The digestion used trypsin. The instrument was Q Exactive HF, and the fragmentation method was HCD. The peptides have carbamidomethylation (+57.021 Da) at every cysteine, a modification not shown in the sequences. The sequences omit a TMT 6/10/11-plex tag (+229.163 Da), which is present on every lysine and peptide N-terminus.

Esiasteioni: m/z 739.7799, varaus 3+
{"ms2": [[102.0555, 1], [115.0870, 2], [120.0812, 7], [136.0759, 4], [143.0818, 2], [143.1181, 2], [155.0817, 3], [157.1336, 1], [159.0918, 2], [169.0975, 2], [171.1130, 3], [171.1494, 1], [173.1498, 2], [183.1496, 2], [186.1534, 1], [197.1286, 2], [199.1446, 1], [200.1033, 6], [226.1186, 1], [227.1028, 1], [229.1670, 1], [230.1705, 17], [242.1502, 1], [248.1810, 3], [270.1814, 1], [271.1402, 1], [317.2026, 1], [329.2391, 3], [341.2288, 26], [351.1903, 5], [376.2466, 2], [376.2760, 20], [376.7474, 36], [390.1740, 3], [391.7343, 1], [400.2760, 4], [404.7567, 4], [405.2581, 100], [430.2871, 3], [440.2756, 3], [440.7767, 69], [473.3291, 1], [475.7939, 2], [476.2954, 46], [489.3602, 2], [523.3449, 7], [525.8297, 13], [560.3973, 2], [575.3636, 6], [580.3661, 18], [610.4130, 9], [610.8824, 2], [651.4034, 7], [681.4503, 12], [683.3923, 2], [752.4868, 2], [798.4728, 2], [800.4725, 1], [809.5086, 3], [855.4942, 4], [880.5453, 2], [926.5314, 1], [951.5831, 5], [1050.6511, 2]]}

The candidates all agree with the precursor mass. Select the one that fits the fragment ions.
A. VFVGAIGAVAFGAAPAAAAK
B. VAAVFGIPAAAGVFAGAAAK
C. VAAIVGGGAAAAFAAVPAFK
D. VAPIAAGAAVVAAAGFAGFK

D fits best. Matched fragment ions of the b and y series: 2 for A, 3 for B, 4 for C and 16 for D.

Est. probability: 0.99
Explained peaks: imm(F) 120.08, internal-AAG 200.10, intact tag 230.17, internal-AAV 242.15, internal-AVV 270.18, internal-AAGA 271.14, b1 329.24, y1 376.28, b2 400.28, y2 523.34, y3 580.37, b4 610.41, y4 651.40, b5 681.45, b6 752.49, y5 798.47, b7 809.51, y6 855.49, b8 880.55, y7 926.53, b9 951.58, b10 1050.65